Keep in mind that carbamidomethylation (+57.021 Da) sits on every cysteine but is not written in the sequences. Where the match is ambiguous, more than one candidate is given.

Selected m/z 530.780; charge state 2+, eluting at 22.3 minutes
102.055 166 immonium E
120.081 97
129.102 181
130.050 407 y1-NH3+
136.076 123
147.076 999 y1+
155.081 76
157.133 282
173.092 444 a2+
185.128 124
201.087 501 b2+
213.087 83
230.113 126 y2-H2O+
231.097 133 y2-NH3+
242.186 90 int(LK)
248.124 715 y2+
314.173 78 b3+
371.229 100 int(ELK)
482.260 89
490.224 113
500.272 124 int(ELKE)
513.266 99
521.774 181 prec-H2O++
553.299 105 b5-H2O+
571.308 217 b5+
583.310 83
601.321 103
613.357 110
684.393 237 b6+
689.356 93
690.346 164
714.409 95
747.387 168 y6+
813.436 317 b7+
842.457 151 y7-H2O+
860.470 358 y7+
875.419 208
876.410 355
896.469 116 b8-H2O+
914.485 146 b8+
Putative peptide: AELKEIETQ
Probability correct: 0.99
Other candidates: n/a
PTMs: none | Cleavages seen: 6 of 8 | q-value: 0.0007 | Neutral mass: 1059.545 Da | Order not fixed by the main ion series: A1-E2, K4-E5

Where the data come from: Experimental condition: run type: standard; material: synthetic tryptic peptide pool. Data were collected with HCD fragmentation on Orbitrap Fusion ETD. Material: synthetic peptides.